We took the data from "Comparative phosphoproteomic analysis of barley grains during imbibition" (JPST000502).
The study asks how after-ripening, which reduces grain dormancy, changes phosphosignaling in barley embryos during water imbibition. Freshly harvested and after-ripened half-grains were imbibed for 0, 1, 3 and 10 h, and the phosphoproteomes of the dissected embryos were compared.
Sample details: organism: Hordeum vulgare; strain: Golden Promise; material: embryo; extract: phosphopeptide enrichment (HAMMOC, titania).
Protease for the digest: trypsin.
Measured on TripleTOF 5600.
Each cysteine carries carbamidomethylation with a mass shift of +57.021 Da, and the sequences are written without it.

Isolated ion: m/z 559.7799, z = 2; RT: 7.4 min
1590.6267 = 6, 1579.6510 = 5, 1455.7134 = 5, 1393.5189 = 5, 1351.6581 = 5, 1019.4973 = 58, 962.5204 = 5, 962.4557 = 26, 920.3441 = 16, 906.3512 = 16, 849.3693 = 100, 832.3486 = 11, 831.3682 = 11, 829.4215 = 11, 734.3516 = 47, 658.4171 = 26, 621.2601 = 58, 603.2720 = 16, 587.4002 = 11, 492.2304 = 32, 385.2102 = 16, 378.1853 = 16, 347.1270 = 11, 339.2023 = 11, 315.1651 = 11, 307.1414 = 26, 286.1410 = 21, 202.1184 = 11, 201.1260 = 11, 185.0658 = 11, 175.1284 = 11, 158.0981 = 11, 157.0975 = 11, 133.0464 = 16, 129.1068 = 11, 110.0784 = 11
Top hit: VGIDLEGGACK
Reliability: 99%
Other possibilities: n/a
Modifications: only the fixed ones | Chemical formula: C46H79N13O17S | Backbone bonds with an ion: 8 of 10 | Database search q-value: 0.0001 | Residues the ladder does not order: C10-K11
Peak labels:
mz,ion
307.1414,y2
378.1853,y3
492.2304,y5
621.2601,y6
734.3516,y7
849.3693,y8
962.4557,y9
1019.4973,y10
157.0975,b2
385.2102,b4
831.3682,y8-H2O
832.3486,y8-NH3
286.1410,internal-GID